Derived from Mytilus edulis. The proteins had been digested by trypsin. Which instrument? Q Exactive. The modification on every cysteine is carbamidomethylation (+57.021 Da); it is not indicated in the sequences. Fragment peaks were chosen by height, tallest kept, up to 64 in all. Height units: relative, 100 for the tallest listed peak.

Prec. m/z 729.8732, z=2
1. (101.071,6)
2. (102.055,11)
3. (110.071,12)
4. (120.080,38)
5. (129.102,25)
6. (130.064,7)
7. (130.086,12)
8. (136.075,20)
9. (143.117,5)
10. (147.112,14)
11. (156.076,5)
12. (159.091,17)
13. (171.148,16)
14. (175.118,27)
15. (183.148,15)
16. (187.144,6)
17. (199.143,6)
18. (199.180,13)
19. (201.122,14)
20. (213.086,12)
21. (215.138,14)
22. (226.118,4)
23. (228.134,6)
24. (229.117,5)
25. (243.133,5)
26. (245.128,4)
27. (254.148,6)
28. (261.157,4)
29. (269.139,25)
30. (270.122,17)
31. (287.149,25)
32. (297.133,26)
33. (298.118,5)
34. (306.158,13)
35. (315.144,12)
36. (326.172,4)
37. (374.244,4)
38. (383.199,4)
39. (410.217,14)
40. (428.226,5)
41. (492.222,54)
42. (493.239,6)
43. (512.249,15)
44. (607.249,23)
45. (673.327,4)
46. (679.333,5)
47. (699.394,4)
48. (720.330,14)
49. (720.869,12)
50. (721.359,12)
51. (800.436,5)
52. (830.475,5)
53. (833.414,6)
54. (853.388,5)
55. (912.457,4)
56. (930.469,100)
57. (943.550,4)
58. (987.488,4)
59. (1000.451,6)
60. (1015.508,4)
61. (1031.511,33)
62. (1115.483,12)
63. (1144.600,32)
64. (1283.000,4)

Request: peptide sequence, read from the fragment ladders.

For the precursor at m/z 729.8732 in charge state 2+, the neutral mass is 1457.732 Da.

y series, C-terminal end first, starting from the mass of water plus a proton (19.018):
y1 175.118: +156.100 = R
y2 306.158: +131.040 = M
y? 492.222: +186.064 = perhaps W, or A + D, or E + G (order unknown)
y? 607.249: +115.027 = a gap consistent with D
y? 720.330: +113.081 = L/I
y? 833.414: +113.084 = L/I
y? 930.469: +97.055 = P
y? 1031.511: +101.042 = T
y? 1144.600: +113.089 = L/I
Subtract the last y ion from the whole peptide (MH+): 314.14 = perhaps Q + W (order unknown)

Starting from a proton (1.007), the b series reads from the N-terminus:
b2 315.144: +314.137 = perhaps Q + W (order unknown)
b3 428.226: +113.082 = L/I

So far the sequence reads <gap 314.137>LTPLL<gap 115.027><gap 186.064>MR, with masses in place of the unread parts. Read L as L or I.

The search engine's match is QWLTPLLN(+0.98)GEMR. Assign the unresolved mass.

314.137 Da is QW, whose residues add up to 314.138.
115.027 Da is N(+0.98), whose residues add up to 115.027.
186.064 Da is GE, whose residues add up to 186.064.
Calculated mass 1457.734 Da; observed 1457.732 Da.

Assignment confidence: 0.99
Peak identities:
101.07,a1
102.06,Imm-E
159.09,Imm-W
175.12,y1
187.14,internal LT-CO
201.12,internal LN(+0.98)-CO
215.14,internal LT
229.12,internal LN(+0.98)
287.15,a2
297.13,b2-H2O
298.12,b2-NH3
306.16,y2
315.14,b2
410.22,b3-H2O
428.23,b3
492.22,y4
512.25,b4-NH3
607.25,y5
720.33,y6
720.87,prec-H2O^2
721.36,prec-NH3^2
833.41,y7
912.46,y8-H2O
930.47,y8
1031.51,y9
1144.60,y10